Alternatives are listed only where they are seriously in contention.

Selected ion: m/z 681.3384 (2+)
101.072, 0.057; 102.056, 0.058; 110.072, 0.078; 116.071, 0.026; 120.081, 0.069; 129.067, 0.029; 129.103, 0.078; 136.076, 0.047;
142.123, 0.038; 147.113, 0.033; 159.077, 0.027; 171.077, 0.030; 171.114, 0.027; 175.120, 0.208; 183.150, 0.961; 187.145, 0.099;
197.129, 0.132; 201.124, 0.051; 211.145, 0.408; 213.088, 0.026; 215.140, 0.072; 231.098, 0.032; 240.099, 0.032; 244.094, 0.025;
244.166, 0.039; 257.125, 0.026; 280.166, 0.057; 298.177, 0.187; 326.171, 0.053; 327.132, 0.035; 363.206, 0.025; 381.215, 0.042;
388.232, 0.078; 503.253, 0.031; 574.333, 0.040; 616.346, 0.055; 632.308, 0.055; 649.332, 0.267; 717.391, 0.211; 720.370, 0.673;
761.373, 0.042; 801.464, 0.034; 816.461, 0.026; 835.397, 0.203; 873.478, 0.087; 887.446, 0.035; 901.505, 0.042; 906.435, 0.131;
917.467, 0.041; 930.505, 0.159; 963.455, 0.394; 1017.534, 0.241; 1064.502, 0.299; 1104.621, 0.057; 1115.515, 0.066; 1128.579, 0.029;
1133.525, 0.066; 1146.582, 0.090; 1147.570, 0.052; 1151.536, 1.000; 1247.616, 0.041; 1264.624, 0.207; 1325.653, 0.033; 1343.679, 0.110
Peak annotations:
- 175.120: y(1)
- 649.332: y(5)
- 720.370: y(6)
- 835.397: y(7)
- 906.435: y(8)
- 963.455: y(9)
- 1064.502: y(10)
- 1151.536: y(11)
- 1264.624: y(12)
- 211.145: b(2)
- 298.177: b(3)
- 632.308: y(5)-NH3
- 1133.525: y(11)-H2O
- 280.166: b(3)-H2O
- 381.215: b(4)-H2O
- 183.150: a(2)
- 101.072: GA-CO internal
- 129.067: GA internal
- 159.077: TG internal
- 201.124: LS internal
- 244.094: GAD internal
- 102.056: imm E
- 120.081: imm F
Best candidate: PLSTGADAPTFER
Est. probability: 99%
Elemental formula: C59H92N16O21 | Calculated monoisotopic mass: 1360.6623 Da | Mass error: -0.0 ppm | Backbone bonds with an ion: 9 of 12 | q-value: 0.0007 | Protein match: Cupin domain protein (SRIMR7_40195, A0ABY3ZIZ9) | Position in protein: 2-14 | Organism: Streptomyces rimosus | Order taken from the database: P9-E12

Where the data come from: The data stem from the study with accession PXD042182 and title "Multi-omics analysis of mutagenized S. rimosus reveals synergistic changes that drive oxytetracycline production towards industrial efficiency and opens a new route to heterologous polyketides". This sample is of Streptomyces rimosus subsp. rimosus origin. The sample: material: cells. Proteins were proteolysed with trypsin. Data acquired on Q Exactive HF. Multiply charged fragments may be listed at their singly charged m/z, since the data were charge-deconvoluted.